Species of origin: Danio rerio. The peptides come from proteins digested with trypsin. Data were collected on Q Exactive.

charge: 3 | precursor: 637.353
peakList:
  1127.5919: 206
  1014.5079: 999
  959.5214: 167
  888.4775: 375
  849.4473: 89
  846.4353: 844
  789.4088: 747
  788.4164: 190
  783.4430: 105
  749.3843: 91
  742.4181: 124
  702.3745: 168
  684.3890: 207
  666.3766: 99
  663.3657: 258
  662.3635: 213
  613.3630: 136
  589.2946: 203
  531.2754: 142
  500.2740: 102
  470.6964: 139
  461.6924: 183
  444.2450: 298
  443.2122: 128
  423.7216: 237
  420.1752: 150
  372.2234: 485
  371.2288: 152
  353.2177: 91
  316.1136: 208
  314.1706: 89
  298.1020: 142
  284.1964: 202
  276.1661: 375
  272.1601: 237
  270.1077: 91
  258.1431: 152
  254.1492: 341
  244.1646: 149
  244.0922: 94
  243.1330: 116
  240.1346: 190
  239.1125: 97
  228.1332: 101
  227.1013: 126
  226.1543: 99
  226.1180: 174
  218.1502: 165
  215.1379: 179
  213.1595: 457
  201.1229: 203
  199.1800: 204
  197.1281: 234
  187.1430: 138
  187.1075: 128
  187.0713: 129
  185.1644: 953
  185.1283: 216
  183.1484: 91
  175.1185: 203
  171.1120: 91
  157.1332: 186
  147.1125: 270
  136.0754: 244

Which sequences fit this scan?
1) IVALEEKLPEGSLSPEAK: 0.99

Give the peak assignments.
ion	m/z
y1	147.1125
a2	185.1644
y2-17	201.1229
b2	213.1595
y2	218.1502
int GSL-18	240.1346
int GSL	258.1431
b3	284.1964
y6-17(2+)	314.1706
int EKL-18	353.2177
int EKL	371.2288
int ALEE	443.2122
y4	444.2450
int LEEK	500.2740
y5	531.2754
y8	788.4164
y16(2+)	849.4473
y10	1014.5079
y11	1127.5919

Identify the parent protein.
Thimet oligopeptidase isoform X1 (thop1, A0AC58GQ34), residues 140 to 157.

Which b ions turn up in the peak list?
b2 and b3.